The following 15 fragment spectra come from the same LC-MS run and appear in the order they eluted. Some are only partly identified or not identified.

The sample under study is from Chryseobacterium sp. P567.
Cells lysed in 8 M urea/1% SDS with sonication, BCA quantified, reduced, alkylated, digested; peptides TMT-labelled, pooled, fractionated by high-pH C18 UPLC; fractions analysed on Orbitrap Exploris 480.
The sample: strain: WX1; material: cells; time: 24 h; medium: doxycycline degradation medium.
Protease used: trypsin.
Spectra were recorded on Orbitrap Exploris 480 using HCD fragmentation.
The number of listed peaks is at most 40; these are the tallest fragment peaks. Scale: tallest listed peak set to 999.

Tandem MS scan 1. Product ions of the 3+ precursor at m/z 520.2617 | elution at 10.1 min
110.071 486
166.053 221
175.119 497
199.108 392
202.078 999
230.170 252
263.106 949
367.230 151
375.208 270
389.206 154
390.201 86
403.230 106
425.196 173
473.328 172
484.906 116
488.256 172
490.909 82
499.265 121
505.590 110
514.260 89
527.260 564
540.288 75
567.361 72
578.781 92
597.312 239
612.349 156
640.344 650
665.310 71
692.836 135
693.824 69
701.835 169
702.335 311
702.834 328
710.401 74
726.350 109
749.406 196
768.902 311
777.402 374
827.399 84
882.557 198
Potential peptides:
1. (+229.16)-HITETEGHVER with a sodium ion in place of a proton (+21.982 Da) (unlocalised) | 0.90
Labelled peaks:
ion	m/z
imm H	110.07
y1	175.12
intact tag	230.17
b1	367.23
y3	403.23
p-H2O 3+	514.26
y4	540.29
b8 2+	578.78
y5	597.31
b10 2+	692.84
y6	726.35
y7	827.40

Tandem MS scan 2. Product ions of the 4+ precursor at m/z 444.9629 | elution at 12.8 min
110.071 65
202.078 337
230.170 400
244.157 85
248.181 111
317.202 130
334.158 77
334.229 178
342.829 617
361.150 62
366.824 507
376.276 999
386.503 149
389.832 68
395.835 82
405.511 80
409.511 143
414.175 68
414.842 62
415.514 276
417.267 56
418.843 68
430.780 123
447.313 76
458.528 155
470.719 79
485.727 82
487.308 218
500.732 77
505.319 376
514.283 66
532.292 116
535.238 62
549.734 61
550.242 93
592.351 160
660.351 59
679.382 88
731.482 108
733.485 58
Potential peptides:
1. (+229.16)-SQSQEVGDSSEK(+229.16) with a calcium ion in place of two protons (+37.947 Da) (unlocalised) | 0.90
Source protein: Chaperonin GroEL (groL, A0A411DKB4)
Labelled peaks:
ion	m/z
intact tag	230.17
y2-H2O 2+	244.16
b1	317.20
y1	376.28
a2	417.27
y7-H2O 2+	485.73
y2-H2O	487.31
y2	505.32
b3-H2O	514.28
b3	532.29
y8-H2O 2+	550.24
y3	592.35
b4	660.35
y4	679.38

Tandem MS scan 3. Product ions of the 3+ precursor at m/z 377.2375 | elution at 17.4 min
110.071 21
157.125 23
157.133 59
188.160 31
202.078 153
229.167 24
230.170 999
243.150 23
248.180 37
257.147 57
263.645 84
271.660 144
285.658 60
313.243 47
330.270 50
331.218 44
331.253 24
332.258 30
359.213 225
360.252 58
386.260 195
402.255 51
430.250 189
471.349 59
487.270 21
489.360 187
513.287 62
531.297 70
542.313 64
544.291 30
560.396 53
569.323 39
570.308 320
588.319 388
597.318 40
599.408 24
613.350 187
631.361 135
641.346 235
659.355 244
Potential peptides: unidentified

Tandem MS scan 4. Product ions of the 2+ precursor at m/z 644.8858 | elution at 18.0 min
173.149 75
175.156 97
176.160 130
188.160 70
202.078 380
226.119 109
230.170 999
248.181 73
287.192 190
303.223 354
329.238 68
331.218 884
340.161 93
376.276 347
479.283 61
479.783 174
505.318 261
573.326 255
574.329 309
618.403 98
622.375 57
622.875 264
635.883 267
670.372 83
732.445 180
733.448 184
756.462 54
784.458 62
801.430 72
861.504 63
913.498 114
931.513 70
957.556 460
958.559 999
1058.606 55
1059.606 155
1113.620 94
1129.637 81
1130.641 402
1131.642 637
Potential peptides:
1. (+229.16)-TPQNIEK(+229.16) isolated at M+1 | 0.98
PTMs: a TMT 6/10/11-plex tag on the N-terminus and a TMT 6/10/11-plex tag on K7 | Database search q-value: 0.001 | Order taken from the database: P2-Q3
Labelled peaks:
ion	m/z
intact tag	230.17
a1	303.22
b1	331.22
int. PQN	340.16
y1	376.28
y6 2+	479.28
y6 2+ iso1	479.78
y2	505.32
y3	618.40
b4	670.37
y4	732.45
y4 iso1	733.45
y6	957.56
y6 iso1	958.56

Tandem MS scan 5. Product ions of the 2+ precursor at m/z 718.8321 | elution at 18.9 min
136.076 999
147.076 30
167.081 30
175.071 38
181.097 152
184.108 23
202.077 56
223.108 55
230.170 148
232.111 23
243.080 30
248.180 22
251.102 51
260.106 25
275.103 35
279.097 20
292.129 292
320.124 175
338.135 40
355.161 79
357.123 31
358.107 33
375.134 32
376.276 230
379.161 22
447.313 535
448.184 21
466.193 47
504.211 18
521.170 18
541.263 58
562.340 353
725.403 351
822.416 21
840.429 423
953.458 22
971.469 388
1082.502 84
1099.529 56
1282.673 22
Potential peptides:
1. SSYQMDYDAK(+229.16) | 0.99
PTMs: a TMT 6/10/11-plex tag on K10 | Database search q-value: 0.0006 | Order taken from the database: none
Labelled peaks:
ion	m/z
imm Y	136.08
a2	147.08
b2	175.07
int. SY-CO	223.11
intact tag	230.17
int. QM-CO	232.11
int. SY	251.10
int. QM	260.11
int. DY	279.10
int. YQ	292.13
b3-H2O	320.12
b3	338.14
int. QMD	375.13
y1	376.28
int. SYQ	379.16
y2	447.31
b4-H2O	448.18
b4	466.19
y7-H2O 2+	541.26
y3	562.34
y4	725.40
y5-H2O	822.42
y5	840.43
y6-H2O	953.46
y6	971.47
y7-NH3	1082.50
y7	1099.53

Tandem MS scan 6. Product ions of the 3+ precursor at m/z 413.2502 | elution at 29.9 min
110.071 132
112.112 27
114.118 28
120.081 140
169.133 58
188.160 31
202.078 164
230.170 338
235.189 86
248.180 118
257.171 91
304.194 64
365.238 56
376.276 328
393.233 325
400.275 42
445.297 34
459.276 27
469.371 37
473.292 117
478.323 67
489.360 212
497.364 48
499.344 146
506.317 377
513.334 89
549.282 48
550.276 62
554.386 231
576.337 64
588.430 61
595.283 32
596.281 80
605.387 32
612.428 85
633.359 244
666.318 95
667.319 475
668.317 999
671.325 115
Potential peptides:
1. (+229.16)-YLVGMS(-18.01)K(+229.16) | 0.90
PTMs: a TMT 6/10/11-plex tag on the N-terminus, dehydration on S6 and a TMT 6/10/11-plex tag on K7 | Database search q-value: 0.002 | Order taken from the database: none
Labelled peaks:
ion	m/z
intact tag	230.17
a1	365.24
y1	376.28
b1	393.23
y2	445.30
a2	478.32
b2	506.32
y3	576.34
b3	605.39
y4	633.36

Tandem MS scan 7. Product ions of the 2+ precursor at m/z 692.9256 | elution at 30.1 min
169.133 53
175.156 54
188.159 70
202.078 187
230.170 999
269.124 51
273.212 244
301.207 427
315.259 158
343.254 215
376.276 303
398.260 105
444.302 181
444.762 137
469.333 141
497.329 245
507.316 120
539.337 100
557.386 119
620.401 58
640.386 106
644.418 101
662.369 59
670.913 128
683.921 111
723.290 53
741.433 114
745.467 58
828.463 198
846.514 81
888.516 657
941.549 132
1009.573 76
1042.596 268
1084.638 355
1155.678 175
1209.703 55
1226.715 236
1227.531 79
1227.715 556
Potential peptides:
1. (+229.16)-LTLSTTYK(+229.16) | 0.90
PTMs: a TMT 6/10/11-plex tag on the N-terminus and a TMT 6/10/11-plex tag on K8 | Order taken from the database: none
Labelled peaks:
ion	m/z
intact tag	230.17
a1	315.26
b1	343.25
y1	376.28
b2	444.30
y2	539.34
b3	557.39
y3	640.39
b4	644.42
p-H2O 2+	683.92
y4	741.43
b5	745.47
y5	828.46
b6	846.51
y6	941.55
b7	1009.57
y7	1042.60

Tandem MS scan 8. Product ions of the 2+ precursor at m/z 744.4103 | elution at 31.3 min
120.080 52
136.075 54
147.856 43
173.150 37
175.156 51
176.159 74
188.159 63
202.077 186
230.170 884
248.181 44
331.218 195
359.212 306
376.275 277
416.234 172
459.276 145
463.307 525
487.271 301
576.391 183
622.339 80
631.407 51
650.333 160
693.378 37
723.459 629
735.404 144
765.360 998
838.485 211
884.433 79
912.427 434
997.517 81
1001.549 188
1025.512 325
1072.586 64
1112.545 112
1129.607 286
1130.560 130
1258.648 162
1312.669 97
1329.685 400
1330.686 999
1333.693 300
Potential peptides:
1. (+229.16)-EGAYDFISK(+229.16) | 0.99
PTMs: a TMT 6/10/11-plex tag on the N-terminus and a TMT 6/10/11-plex tag on K9 | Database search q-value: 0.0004 | Order taken from the database: none
Labelled peaks:
ion	m/z
imm F	120.08
imm Y	136.08
intact tag	230.17
a1	331.22
b1	359.21
y1	376.28
b2	416.23
a3	459.28
y2	463.31
b3	487.27
y3	576.39
a4	622.34
b4	650.33
y4	723.46
p-H2O 2+	735.40
b5	765.36
y5	838.49
a6	884.43
b6	912.43
a7	997.52
y6	1001.55
b7	1025.51
y7	1072.59
b8	1112.55
y8	1129.61

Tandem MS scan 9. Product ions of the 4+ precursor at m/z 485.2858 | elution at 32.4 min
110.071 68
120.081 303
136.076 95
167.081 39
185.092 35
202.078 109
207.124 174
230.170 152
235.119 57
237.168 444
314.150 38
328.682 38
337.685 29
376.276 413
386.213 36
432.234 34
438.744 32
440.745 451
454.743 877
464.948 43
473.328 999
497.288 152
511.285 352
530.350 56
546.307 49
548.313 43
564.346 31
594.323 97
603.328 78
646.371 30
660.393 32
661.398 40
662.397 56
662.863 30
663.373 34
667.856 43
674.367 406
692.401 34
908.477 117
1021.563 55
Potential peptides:
1. (+229.16)-GTGTQPHIPSFIPK(+229.16) | 0.99
PTMs: a TMT 6/10/11-plex tag on the N-terminus and a TMT 6/10/11-plex tag on K14 | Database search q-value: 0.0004 | Peptide ends: one end was not made by the enzyme | Order taken from the database: G1-T4, P6-H7, P9-S10, F11-I12
Labelled peaks:
ion	m/z
imm H	110.07
imm F	120.08
int. PS-H2O	167.08
int. PS	185.09
int. PH-CO	207.12
intact tag	230.17
int. PH	235.12
y2 2+	237.17
y1	376.28
b7 2+	454.74
y10 3+	464.95
y2	473.33
b8 2+	511.29
b4	546.31
b10-H2O 2+	594.32
b10 2+	603.33
a5	646.37
b11-H2O 2+	667.86
b5	674.37
b7	908.48
b8	1021.56

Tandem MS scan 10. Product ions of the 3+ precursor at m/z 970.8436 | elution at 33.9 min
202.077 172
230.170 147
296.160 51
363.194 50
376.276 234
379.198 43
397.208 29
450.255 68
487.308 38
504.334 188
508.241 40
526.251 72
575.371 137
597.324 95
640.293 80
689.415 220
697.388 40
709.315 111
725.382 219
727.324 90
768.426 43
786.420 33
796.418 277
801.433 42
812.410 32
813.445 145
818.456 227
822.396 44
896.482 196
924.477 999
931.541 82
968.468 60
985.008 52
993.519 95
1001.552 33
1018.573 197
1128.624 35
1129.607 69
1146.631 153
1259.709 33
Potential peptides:
1. (+229.16)-GYFQAQPPTTENSIQSLENAQK(+229.16) isolated at M+1 | 0.99
PTMs: a TMT 6/10/11-plex tag on the N-terminus and a TMT 6/10/11-plex tag on K22 | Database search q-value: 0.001 | Source protein: Glycerophosphodiester phosphodiesterase (EU348_17105, A0A411DR12) | Order taken from the database: G1-Y2, P7-S13
Labelled peaks:
ion	m/z
intact tag	230.17
int. PPT	296.16
y1	376.28
int. PPTT	397.21
b2	450.26
y2-NH3	487.31
y2	504.33
int. PPTTE	526.25
y3	575.37
b3	597.32
int. PPTTEN	640.29
y4	689.42
a4	697.39
b4	725.38
a5	768.43
y12-H2O 2+	786.42
b5	796.42
y5-NH3	801.43
y5	818.46
a6	896.48
b6	924.48
y6	931.54
y16-NH3 2+	985.01
y16 2+	993.52
y7-NH3	1001.55
y7	1018.57
y8-H2O	1128.62
y8-NH3	1129.61
y8	1146.63
y9	1259.71

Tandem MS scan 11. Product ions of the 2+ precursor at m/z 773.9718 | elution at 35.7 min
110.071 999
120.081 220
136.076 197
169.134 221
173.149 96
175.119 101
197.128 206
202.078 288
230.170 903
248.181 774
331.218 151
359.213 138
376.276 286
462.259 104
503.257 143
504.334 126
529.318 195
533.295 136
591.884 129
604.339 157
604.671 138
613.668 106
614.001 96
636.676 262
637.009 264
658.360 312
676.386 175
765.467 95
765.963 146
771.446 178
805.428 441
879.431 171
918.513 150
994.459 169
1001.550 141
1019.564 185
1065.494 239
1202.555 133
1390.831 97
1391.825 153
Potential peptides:
1. (+229.16)-TMALNGLIQK(+229.16) | 0.70
2. another sequence or form | 0.30
Labelled peaks:
ion	m/z
intact tag	230.17
b1	331.22
y1	376.28
b2	462.26
y2	504.33
b3	533.30
p-NH3 2+	765.47
p-NH3 2+ iso1	765.96

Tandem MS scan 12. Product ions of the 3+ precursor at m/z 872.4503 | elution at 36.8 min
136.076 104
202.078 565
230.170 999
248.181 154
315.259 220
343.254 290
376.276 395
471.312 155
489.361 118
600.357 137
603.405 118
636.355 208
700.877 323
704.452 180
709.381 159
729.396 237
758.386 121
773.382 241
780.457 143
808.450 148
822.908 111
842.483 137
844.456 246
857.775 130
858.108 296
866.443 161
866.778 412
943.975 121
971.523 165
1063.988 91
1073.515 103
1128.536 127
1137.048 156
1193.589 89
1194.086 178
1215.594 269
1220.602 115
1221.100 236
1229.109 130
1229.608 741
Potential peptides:
1. (+229.16)-LQEELEEDETLTTETNLK(+229.16) and a sodium ion in place of a proton (+21.982 Da), position not fixed by the fragments | 0.90
Source protein: Acyl carrier protein (EU348_17390, A0A411DR65)
Labelled peaks:
ion	m/z
intact tag	230.17
a1	315.26
b1	343.25
y1	376.28
b2	471.31
y2	489.36
b3	600.36
y3	603.41
y10 2+	700.88
y4	704.45
b4	729.40
y11 2+	758.39
y12 2+	822.91
b5	842.48
p-H2O 3+	866.44
p-NH3 3+	866.78
y14 2+	943.98
b6	971.52
y17-NH3 2+	1128.54
y17 2+	1137.05
b8	1215.59

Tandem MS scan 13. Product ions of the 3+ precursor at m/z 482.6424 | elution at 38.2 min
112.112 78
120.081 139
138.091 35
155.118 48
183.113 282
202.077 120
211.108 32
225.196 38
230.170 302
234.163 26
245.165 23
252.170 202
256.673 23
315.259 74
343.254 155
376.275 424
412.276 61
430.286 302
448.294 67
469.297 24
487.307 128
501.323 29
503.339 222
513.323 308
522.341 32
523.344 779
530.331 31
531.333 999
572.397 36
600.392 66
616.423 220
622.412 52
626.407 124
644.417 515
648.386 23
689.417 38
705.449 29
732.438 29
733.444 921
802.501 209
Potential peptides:
1. (+229.16)-ISTLPT(-18.01)VFK(+229.16) | 0.90
PTMs: a TMT 6/10/11-plex tag on the N-terminus, dehydration on T6 and a TMT 6/10/11-plex tag on K9 | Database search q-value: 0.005 | Source protein: acetyl-CoA C-acetyltransferase (EU348_02640, A0A411DIA1) | Order taken from the database: none
Labelled peaks:
ion	m/z
imm F	120.08
int. T(-18.01)V-CO	155.12
int. T(-18.01)V	183.11
intact tag	230.17
a1	315.26
b1	343.25
y1	376.28
b2-H2O	412.28
b2	430.29
a3	503.34
b3-H2O	513.32
y2	523.34
b3	531.33
a4	616.42
y3	622.41
b4-H2O	626.41
b4	644.42
y4	705.45
y5	802.50

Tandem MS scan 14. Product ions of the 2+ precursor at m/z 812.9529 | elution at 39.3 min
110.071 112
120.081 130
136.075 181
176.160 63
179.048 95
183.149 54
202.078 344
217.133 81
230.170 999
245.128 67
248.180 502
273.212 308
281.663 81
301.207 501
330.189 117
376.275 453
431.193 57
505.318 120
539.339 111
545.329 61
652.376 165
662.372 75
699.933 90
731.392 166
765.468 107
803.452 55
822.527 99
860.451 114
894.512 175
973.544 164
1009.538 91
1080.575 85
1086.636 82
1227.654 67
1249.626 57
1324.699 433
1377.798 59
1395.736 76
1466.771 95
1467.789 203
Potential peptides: unidentified

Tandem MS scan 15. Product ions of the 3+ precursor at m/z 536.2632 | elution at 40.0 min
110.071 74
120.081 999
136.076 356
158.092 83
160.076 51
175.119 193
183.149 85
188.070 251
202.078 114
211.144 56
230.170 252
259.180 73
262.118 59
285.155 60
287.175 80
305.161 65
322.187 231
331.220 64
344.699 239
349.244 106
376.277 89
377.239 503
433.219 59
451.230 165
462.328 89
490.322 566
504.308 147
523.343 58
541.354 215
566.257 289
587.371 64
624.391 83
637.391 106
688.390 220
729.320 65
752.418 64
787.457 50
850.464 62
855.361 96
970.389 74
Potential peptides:
1. (+229.16)-FLFDGS(-18.01)YDEFR | 0.85
2. another sequence or form | 0.15
PTMs: a TMT 6/10/11-plex tag on the N-terminus and dehydration on S6 | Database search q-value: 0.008 | Source protein: S-adenosylmethionine:tRNA ribosyltransferase-isomerase (queA, A0A0N0ZZZ8) | Order taken from the database: G5-S6
Labelled peaks:
ion	m/z
imm F	120.08
imm Y	136.08
y1-NH3	158.09
y1	175.12
intact tag	230.17
y2-NH3	305.16
y2	322.19
a1	349.24
b1	377.24
y3-H2O	433.22
y3	451.23
a2	462.33
b2	490.32
y4	566.26
b3	637.39
y5	729.32
b4	752.42
y7	855.36
y8	970.39